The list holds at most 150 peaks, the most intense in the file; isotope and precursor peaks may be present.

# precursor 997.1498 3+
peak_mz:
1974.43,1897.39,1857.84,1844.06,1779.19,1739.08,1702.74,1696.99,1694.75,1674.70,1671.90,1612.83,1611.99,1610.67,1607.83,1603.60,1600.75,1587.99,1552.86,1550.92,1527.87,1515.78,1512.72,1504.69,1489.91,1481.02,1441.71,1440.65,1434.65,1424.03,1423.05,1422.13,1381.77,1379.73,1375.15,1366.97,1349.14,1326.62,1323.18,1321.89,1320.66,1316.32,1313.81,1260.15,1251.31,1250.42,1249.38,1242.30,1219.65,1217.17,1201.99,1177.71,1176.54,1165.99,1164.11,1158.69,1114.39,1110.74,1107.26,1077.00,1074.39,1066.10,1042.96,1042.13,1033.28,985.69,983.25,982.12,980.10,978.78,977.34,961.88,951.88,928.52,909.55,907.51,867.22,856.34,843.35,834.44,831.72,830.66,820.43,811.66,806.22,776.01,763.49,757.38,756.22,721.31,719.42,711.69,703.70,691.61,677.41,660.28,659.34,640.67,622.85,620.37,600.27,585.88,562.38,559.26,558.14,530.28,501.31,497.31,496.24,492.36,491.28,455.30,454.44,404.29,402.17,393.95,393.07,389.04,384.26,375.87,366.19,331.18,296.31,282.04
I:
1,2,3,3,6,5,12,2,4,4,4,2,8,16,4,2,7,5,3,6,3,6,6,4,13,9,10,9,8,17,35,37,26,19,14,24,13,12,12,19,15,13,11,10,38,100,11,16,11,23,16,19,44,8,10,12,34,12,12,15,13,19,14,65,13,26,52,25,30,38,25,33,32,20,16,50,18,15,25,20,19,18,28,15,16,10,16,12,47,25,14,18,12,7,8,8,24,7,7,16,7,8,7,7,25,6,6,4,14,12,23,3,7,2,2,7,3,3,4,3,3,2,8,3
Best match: (cam)-HSTIYPSPEELEAVQNMVSTVEC(cam)ALK
Match confidence: 70%
What each peak is: 282.04 b2, 331.18 y3, 454.44 y8^2+, 491.28 y4, 496.24 b4, 497.31 b4 13C, 620.37 y5, 659.34 b5, 660.28 b5 13C, 719.42 y6, 756.22 b6 or b13^2+, 806.22 b14^2+, 820.43 y7, 843.35 b7, 907.51 y8, 1042.13 b18^2+, 1074.39 y19^2+, 1165.99 y21^2+, 1176.54 b21-H2O^2+, 1250.42 b22^2+, 1379.73 y12, 1422.13 b25^2+, 1440.65 b12, 1610.67 b14

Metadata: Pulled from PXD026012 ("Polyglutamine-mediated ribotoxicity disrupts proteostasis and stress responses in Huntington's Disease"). Species in the dataset: Homo sapiens and Mus musculus. Polysome or detergent-resistant aggregate proteins precipitated with methanol-chloroform, reduced, alkylated and trypsin digested in urea. Peptides were separated by nanoLC on a C18 EASY-Spray column and analysed by data-dependent MS/MS on a Q Exactive Plus or Orbitrap Elite. Sample details: method: CID, ion trap MS/MS peak list (MaxQuant). The protease here was trypsin. Fragment masses are of low resolution, good to about 0.5 m/z.